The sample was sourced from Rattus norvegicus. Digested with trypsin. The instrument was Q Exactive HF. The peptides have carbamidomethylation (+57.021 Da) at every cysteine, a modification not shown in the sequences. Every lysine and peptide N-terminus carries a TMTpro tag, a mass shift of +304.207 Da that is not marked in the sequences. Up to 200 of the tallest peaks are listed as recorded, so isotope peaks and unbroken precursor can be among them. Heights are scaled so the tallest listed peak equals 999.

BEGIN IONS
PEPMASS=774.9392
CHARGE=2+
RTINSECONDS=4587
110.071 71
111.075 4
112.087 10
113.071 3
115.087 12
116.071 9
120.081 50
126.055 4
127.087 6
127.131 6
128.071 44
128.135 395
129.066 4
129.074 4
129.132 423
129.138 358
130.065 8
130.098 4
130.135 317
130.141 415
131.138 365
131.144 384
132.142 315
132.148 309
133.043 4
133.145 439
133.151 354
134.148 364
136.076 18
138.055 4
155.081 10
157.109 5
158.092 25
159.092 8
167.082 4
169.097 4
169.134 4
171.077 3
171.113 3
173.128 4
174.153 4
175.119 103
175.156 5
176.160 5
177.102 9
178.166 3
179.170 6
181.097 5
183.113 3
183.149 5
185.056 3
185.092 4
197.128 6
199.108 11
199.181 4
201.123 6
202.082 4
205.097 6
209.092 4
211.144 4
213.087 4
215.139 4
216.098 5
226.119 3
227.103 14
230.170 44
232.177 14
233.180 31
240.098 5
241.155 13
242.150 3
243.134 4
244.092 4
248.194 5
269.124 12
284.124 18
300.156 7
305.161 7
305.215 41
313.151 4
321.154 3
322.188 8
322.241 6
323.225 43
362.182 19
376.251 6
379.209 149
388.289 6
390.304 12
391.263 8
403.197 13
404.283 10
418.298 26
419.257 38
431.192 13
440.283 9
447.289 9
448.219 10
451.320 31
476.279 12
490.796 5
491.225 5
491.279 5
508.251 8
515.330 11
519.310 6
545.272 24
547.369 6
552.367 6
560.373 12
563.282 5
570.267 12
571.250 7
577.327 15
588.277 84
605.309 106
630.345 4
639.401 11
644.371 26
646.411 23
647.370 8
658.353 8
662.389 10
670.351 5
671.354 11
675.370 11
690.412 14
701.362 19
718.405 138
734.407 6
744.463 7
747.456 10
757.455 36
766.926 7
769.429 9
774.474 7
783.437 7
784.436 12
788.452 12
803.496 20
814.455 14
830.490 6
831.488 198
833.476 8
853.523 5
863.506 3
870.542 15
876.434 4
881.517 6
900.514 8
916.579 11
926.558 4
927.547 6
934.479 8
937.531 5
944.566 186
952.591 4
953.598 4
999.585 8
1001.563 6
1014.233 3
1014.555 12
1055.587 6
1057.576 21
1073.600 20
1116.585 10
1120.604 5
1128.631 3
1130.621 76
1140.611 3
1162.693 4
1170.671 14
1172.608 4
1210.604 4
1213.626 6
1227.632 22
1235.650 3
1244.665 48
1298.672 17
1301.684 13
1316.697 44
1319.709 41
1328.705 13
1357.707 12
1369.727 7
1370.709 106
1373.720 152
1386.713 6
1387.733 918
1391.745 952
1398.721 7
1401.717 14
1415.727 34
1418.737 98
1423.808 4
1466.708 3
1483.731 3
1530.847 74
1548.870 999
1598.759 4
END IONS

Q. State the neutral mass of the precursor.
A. The m/z less the proton mass (1.00728), all multiplied by 2, is 1547.864 Da.

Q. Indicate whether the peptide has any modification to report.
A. No.

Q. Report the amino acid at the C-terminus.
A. R, arginine.

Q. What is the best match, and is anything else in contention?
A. NGELLLPEGFR, probability 99%

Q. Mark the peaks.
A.
112.087 → R-NH3 immonium
120.081 → F immonium
127.131 → tag reporter
128.135 → tag reporter
129.132 → tag reporter
129.138 → tag reporter
130.135 → tag reporter
130.141 → tag reporter
131.138 → tag reporter
131.144 → tag reporter
132.142 → tag reporter
132.148 → tag reporter
133.145 → tag reporter
133.151 → tag reporter
134.148 → tag reporter
157.109 → y1-H2O
158.092 → y1-NH3
175.119 → y1
284.124 → PEG internal
300.156 → GEL internal
305.161 → y2-NH3
305.215 → whole tag
322.188 → y2
362.182 → y3-NH3
379.209 → y3
391.263 → a1
419.257 → b1
431.192 → PEGF internal
476.279 → b2
491.225 → y4-NH3
508.251 → y4
577.327 → a3
588.277 → y5-NH3
605.309 → y5
690.412 → a4
701.362 → y6-NH3
718.405 → b4
803.496 → a5
831.488 → b5
916.579 → a6
926.558 → b6-H2O
927.547 → b6-NH3
944.566 → b6
1055.587 → y9-H2O
1073.600 → y9
1130.621 → y10
1170.671 → b8
1548.870 → precursor

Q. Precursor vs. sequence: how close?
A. m/z (calc) = 774.9389; error = +0.4 ppm.